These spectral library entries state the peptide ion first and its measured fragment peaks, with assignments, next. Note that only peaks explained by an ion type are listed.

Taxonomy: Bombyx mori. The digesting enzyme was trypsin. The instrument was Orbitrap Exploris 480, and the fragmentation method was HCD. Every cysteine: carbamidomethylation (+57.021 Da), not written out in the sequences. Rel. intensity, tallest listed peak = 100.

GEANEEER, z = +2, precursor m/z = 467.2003
102.0550	33	imm. E
112.0865	15	imm. R-NH3
158.0927	13	y1-NH3
159.0769	72	a2
175.1197	65	y1
187.0721	86	b2
304.1617	31	y2
433.2096	35	y3
562.2495	29	y4
659.2596	15	y5-NH3
676.2924	49	y5
747.3290	100	y6
Probability correct: 0.99

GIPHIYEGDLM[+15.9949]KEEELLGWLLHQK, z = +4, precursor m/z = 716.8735
199.1812	20	internal LL-CO
207.1256	10	internal PH-CO
216.1142	9	internal GW-CO
223.1564	8	internal HI-CO
227.1758	10	internal LL
235.1197	77	internal PH
244.1096	16	internal GW
251.1503	15	internal HI
257.1623	12	y2-H2O
258.1451	20	y2-NH3
266.1257	15	internal HQ
275.1722	23	y2
319.7042	7	y5++
348.2050	16	internal IPH
357.1934	7	internal LGW
364.2375	7	internal LLH
404.2338	9	y6-NH3++
405.2284	7	b4
412.2314	52	y3
412.7451	8	y6++
441.2560	18	y7++
497.7936	10	y8++
518.3122	15	b5
525.3174	48	y4
638.4010	48	y5
674.3526	11	y22++++
810.4085	7	b7
811.9620	7	y13++
814.8802	10	b14++
824.4814	24	y6
879.4114	18	b15++
879.9113	24	b15++ iso1
881.5013	100	y7
935.9501	17	b16++
982.4633	13	b9
994.5925	20	y8
1095.5415	11	b10
1242.5774	10	b11
Probability correct: 0.99

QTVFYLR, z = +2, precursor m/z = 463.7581
101.0712	19	a1
120.0811	100	imm. F
136.0760	81	imm. Y
158.0930	14	y1-NH3
175.1195	76	y1
212.1035	24	b2-H2O
271.1777	15	y2-NH3
288.2045	22	y2
451.2686	42	y3
454.7545	30	precursor-H2O++
598.3372	76	y4
697.4066	48	y5
798.4544	13	y6
Probability correct: 0.99